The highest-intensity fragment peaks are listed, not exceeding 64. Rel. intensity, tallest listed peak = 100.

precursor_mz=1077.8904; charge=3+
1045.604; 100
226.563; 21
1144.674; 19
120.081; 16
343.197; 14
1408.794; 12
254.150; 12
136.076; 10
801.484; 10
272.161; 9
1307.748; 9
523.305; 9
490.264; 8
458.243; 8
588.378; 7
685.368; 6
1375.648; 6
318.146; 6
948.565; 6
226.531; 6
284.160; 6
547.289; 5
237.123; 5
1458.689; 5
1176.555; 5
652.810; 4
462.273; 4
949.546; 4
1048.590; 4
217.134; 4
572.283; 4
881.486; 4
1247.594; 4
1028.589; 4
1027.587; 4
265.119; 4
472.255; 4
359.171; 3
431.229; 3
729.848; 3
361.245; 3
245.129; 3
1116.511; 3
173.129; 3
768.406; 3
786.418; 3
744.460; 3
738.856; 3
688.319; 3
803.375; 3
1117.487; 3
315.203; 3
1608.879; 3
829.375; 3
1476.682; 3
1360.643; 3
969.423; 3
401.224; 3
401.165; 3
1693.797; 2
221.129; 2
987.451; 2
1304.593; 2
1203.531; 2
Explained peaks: y3 +TLK 361.245; y5 +NL 588.378; y7 +GV 744.460; y8 +G 801.484; y9 +F 948.565; y10 +P 1045.604; y10²⁺ 523.305; y11 +V 1144.674; y12 +Y 1307.748; y13 +T 1408.794; y15 +SI 1608.879; b3 +ASL 272.161; b4 +A 343.197; b5 +F 490.264; b6 +G 547.289; b12 1176.555; b13 +A 1247.594; b14 +G 1304.593; b15 +A 1375.648; b16 +T 1476.682; y10-H2O 1027.587; y10-NH3 1028.589; b3-H2O 254.150; b5-H2O 472.255; b16-H2O 1458.689; b18-NH3 1693.797; a4 315.203; a5 462.273; int PF-CO 217.134; int TY-CO 237.123; int PF 245.129; int TY 265.119; int PFGG 359.171; int PTSD 401.165; int PFGGV 458.243; int PFGGVN 572.283; Imm-F 120.081; Imm-Y 136.076
Call: ASLAFGPTSDTQAGATFSITYVPFGGVNLTLK, secure
Modified residues: none
Bond coverage: 19 of 31
Source protein: Uncharacterized protein (CBS1_07155, A0AAE5XCQ6)
Residues: 58-89
Order not shown by the fragments: A1-L3, P7-Q12, S18-I19, G26-V27, N28-L29, T30-K32

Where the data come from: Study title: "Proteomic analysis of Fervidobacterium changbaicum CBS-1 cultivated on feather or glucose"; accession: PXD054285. The biological source of the sample is Fervidobacterium changbaicum. Sample conditions: strain: CBS-1; genome: CP026721. Proteins were cut into peptides with trypsin. Tandem mass spectra were obtained on Orbitrap Exploris 480.